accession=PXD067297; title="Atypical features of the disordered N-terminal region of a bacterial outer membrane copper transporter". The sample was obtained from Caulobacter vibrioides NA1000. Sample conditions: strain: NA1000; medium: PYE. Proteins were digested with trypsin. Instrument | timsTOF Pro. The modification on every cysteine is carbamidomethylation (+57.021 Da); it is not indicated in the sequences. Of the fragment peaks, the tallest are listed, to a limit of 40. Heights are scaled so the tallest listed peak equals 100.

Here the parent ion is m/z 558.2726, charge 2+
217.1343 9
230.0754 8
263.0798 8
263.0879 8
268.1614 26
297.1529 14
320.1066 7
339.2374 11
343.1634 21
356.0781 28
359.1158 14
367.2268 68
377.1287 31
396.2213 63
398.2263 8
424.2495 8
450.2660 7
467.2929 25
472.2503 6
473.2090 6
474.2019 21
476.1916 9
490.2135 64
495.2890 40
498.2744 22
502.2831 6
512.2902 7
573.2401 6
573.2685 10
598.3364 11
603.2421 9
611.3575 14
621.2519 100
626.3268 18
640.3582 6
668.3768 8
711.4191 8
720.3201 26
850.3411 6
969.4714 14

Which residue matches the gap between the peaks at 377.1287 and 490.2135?
Gap of 113.0848 observed, consistent with residue mass 113.0841 for leucine or isoleucine (L/I).

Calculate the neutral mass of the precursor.
1114.531 Da, the result of (m/z minus 1.00728) times 2.

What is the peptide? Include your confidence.
GAPAVVMLGGDE - 0.99

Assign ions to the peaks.
y6 621.2519, y5 490.2135, b5 396.2213, b6 495.2890, y4 377.1287, y7 720.3201, a6 467.2929, internal-PAVVM 498.2744, b7 626.3268, b4 297.1529, internal-PAVVML 611.3575, y4-H2O 359.1158, y10-H2O 969.4714, a7 598.3364, y6-H2O 603.2421, internal-GGD 230.0754, y2 263.0879, y3 320.1066